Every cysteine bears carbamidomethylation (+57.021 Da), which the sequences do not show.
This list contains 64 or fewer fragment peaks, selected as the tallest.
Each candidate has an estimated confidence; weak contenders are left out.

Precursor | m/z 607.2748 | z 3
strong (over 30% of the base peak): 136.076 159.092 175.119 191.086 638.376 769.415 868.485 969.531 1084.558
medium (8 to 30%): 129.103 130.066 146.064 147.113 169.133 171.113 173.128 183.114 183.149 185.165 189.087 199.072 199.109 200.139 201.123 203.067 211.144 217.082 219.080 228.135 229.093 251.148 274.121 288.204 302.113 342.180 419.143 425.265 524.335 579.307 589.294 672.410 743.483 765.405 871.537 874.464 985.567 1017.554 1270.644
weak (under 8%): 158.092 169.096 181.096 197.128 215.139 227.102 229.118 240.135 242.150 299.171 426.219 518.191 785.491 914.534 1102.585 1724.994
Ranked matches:
* MSDTDWDTVMNVHLR | 0.99
Elemental formula: C76H118N22O26S2
Monoisotopic mass: 1818.8029 Da
Mass error: -0.2 ppm
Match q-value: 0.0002
From protein: Short-chain reductase protein NovJ (novJ, A0ABY3ZBP2)
Protein positions: 102-116
Protein's organism: Streptomyces rimosus
Precursor neutral mass: 1818.803 Da
Order taken from the database: M1-S2, D3-D5
Interpreted peaks: y1 = 175.119 | y2 = 288.204 | y3 = 425.265 | y4 = 524.335 | y5 = 638.376 | y6 = 769.415 | y7 = 868.485 | y8 = 969.531 | y9 = 1084.558 | y10 = 1270.644 | b2 = 219.080 | y1-NH3 = 158.092 | a2 = 191.086 | int. TV-CO = 173.128 | int. TV-H2O = 183.114 | int. DT-CO = 189.087 | int. DT-H2O = 199.072 | int. TV = 201.123 | int. SD = 203.067 | int. DT = 217.082 | int. DW-CO = 274.121 | int. DW = 302.113 | int. SDTD = 419.143 | int. DTDW = 518.191 | Imm-W = 159.092

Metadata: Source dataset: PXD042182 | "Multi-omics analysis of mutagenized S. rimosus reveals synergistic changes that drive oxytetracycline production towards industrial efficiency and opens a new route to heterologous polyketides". The specimen is from Streptomyces rimosus subsp. rimosus. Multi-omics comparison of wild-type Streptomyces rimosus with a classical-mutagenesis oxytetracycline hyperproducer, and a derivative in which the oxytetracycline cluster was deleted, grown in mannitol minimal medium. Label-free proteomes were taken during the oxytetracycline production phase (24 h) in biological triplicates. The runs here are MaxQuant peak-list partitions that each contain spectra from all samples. Conditions of this sample: material: cells. The proteins had been digested by trypsin. Instrument = Q Exactive HF. Fragments with a clear isotope pattern were recalculated as singly charged ions.